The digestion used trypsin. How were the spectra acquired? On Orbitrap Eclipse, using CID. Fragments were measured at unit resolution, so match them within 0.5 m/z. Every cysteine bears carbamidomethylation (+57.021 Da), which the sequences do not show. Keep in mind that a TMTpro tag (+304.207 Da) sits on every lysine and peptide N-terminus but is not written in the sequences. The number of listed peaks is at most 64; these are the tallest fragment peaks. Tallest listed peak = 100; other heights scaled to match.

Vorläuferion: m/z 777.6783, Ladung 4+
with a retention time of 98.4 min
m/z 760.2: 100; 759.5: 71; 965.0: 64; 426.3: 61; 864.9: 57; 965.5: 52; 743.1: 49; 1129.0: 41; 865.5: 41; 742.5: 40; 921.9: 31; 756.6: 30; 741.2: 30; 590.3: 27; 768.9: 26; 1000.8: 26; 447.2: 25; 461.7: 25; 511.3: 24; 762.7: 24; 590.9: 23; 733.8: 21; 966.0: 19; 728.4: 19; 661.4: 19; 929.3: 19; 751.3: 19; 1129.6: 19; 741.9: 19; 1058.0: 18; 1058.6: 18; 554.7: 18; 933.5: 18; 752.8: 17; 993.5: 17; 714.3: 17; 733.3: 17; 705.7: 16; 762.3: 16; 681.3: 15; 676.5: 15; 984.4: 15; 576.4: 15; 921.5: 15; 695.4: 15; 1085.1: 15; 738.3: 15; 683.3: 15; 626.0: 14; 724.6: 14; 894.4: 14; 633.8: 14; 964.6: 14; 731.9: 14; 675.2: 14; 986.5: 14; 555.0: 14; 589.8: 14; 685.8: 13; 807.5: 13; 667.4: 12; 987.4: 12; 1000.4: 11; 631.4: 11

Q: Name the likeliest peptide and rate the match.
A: VVAGFGTGWSLDEYAAASVAPFKR
Confidence in the match: 0.99

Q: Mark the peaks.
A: 426.3: y4 2+; 555.0: y7 2+; 743.1: y11 2+; 864.9: y13 2+; 921.9: y14 2+; 1058.0: y16 2+; 631.4: b4; 993.5: b8; 1000.8: b17 2+; 1129.0: b20 2+; 807.5: y12 2+ or a6; 965.0: y15 2+ or b16 2+

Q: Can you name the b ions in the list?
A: b4, b8, b17 and b20.